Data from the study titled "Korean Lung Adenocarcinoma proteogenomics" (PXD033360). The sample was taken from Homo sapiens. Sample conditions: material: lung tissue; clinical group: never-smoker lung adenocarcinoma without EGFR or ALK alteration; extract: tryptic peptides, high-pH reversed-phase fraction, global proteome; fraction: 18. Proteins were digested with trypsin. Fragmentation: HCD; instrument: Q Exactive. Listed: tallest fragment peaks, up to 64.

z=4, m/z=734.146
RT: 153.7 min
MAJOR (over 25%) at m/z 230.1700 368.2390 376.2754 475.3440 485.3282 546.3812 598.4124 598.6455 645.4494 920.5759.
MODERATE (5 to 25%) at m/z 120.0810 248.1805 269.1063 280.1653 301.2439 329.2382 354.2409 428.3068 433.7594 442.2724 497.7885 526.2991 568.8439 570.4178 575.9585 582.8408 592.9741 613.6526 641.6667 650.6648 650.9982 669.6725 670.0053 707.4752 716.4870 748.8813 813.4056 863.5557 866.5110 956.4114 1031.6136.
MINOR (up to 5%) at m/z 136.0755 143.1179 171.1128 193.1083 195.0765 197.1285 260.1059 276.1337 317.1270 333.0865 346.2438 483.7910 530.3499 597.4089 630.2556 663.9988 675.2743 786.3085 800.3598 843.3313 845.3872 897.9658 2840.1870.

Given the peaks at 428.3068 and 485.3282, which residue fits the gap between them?
Gap 57.0214: glycine (G), residue mass 57.0215.

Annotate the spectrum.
[(120.0810, "imm. F"), (143.1179, "GI-CO internal"), (171.1128, "GI internal"), (230.1700, "intact tag"), (260.1059, "MQ internal"), (269.1063, "HM internal"), (276.1337, "GFA internal"), (301.2439, "a1+"), (317.1270, "MQG internal"), (329.2382, "b1+"), (333.0865, "GC(cam)D internal"), (368.2390, "b5++"), (376.2754, "y1+"), (428.3068, "b2+"), (433.7594, "b6++"), (475.3440, "y2+"), (485.3282, "b3+"), (497.7885, "b7++"), (526.2991, "b8++"), (546.3812, "y3+"), (570.4178, "a4+"), (582.8408, "b9++"), (598.4124, "b4+"), (645.4494, "y4+"), (716.4870, "y5+"), (748.8813, "b12++"), (813.4056, "b13++"), (863.5557, "y6+"), (866.5110, "b6+"), (920.5759, "y7+"), (1031.6136, "y8-NH3+")]

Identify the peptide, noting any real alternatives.
1. (tmt)-VVGIHMQGLGC(cam)DEM(ox)LQGFAVAVK(tmt): very likely